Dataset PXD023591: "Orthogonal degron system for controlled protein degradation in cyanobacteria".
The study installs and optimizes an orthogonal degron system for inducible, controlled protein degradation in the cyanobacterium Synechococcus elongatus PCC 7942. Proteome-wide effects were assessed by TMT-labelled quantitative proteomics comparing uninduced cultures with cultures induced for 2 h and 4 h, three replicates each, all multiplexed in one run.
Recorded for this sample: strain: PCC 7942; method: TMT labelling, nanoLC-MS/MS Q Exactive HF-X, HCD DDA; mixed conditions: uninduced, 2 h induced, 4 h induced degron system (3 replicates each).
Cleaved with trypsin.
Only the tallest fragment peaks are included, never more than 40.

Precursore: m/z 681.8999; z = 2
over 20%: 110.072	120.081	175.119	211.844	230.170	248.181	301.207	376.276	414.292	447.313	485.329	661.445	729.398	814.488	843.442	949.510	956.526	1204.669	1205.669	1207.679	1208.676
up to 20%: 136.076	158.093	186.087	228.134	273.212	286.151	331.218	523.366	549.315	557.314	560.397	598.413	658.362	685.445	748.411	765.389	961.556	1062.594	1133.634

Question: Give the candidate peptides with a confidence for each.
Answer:
* (tmt)-AIALSEFVQR	99%

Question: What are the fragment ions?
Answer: 230.170 is whole tag, 175.119 is y1, 120.081 is Imm-F, 301.207 is b1, 814.488 is b6, 485.329 is b3, 949.510 is y8, 414.292 is b2, 961.556 is b7, 273.212 is a1, 598.413 is b4, 1062.594 is y9, 549.315 is y4, 158.093 is y1-NH3, 286.151 is y2-NH3, 685.445 is b5, 765.389 is y6
Likely co-fragmented peptide: (tmt)-TPETANLINAETLAK(tmt) [z=3] - 376.276 is y1, 447.313 is y2, 557.314 is b3, 560.397 is y3, 658.362 is b4, 661.445 is y4, 729.398 is b5, 843.442 is b6, 956.526 is b7